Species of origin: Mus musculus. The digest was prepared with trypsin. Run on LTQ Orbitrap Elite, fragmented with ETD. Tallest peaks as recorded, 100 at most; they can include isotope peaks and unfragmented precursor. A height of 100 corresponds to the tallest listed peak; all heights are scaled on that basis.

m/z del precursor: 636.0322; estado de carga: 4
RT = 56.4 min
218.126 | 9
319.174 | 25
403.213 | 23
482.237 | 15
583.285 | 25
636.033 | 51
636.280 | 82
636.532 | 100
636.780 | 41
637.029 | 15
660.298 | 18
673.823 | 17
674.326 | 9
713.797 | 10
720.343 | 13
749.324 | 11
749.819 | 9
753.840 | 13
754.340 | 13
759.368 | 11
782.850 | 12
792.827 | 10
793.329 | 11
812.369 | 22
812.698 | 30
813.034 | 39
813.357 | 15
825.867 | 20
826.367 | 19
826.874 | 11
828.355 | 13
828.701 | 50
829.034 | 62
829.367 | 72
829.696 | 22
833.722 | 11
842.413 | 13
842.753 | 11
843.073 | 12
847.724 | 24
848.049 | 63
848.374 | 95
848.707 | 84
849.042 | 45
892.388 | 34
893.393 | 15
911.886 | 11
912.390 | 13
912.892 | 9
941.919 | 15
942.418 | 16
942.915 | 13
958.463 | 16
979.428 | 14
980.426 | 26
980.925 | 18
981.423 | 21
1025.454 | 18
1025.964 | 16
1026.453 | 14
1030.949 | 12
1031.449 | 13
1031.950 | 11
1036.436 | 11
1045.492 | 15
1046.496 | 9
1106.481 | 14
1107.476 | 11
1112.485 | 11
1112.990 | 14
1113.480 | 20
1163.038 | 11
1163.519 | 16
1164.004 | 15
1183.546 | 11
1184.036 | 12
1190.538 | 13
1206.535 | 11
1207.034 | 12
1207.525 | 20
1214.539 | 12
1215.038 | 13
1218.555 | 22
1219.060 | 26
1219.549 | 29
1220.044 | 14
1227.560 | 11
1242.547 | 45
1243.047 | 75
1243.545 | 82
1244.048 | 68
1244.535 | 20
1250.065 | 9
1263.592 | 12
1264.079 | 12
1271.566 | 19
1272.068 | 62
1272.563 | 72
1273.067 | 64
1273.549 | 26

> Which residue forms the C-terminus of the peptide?
K, that is, lysine.

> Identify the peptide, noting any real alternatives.
C[Carbamidomethyl]KPC[Carbamidomethyl]PVAQSAMVC[Carbamidomethyl]GSDGHTYTSK (0.99)

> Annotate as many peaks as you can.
{"218.126": "z2", "319.174": "z3", "403.213": "c3", "482.237": "z4", "583.285": "z5", "636.033": "precursor^4+", "636.280": "precursor^4+ M+1", "636.532": "precursor^4+ M+2", "636.780": "precursor^4+ M+3", "660.298": "c5", "673.823": "c12^2+", "674.326": "c12^2+ M+1", "713.797": "z13^2+", "720.343": "z6", "749.324": "z14^2+", "749.819": "z14^2+ M+1", "753.840": "c13^2+", "754.340": "c13^2+ M+1", "759.368": "c6", "792.827": "z15^2+", "793.329": "z15^2+ M+1", "825.867": "c15^2+", "826.367": "c15^2+ M+1", "826.874": "c15^2+ M+2", "892.388": "z8", "893.393": "z8 M+1", "911.886": "c17^2+", "912.390": "c17^2+ M+1", "912.892": "c17^2+ M+2", "941.919": "z18^2+", "942.418": "z18^2+ M+1", "942.915": "z18^2+ M+2", "958.463": "c8", "979.428": "z9", "980.426": "c18^2+", "980.925": "c18^2+ M+1", "981.423": "c18^2+ M+2", "1030.949": "c19^2+", "1031.449": "c19^2+ M+1", "1031.950": "c19^2+ M+2", "1036.436": "z10", "1045.492": "c9", "1046.496": "c9 M+1", "1112.485": "c20^2+", "1112.990": "c20^2+ M+1", "1206.535": "c22^2+", "1207.034": "c22^2+ M+1"}